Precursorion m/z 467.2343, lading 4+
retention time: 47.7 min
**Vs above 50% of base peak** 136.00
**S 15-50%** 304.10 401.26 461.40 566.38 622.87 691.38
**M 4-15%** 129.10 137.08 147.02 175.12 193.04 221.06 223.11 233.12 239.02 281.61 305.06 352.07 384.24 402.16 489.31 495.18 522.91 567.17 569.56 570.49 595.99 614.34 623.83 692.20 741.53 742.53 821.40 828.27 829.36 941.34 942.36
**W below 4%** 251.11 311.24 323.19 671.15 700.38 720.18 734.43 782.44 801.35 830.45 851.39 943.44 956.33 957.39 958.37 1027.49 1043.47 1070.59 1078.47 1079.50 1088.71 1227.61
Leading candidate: YGYTHLSAGDLLRDER (99%)
Modifications: none
Intensity explained: 59%
Cleavages seen: 9 of 15
Residues whose order the peaks leave open: Y1-G2, A8-D10, L11-D14
Fragment ions:
| m/z | ion |
|---|---|
| 136.00 | immonium Y |
| 304.10 | y2 |
| 566.38 | y10 2+ |
| 622.87 | y11 2+ |
| 401.26 | y6 2+ or y3-H2O |
| 461.40 | y12 3+ |
| 691.38 | y12 2+ |
| 193.04 | a2 |
| 175.12 | y1 |
| 495.18 | y13 3+ |
| 221.06 | b2 |
| 522.91 | y9 2+ |
| 384.24 | b3 |
| 801.35 | y6 |

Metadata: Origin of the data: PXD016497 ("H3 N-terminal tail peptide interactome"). The origin of the sample is Xenopus laevis. The sample: material: egg extract; extract: biotinylated H3.3 N-terminal tail peptide pull-down, streptavidin beads. The peptides come from proteins digested with trypsin. MS2 spectra: HCD, acquired on Orbitrap Fusion. Fragment m/z values are accurate only to about 0.5.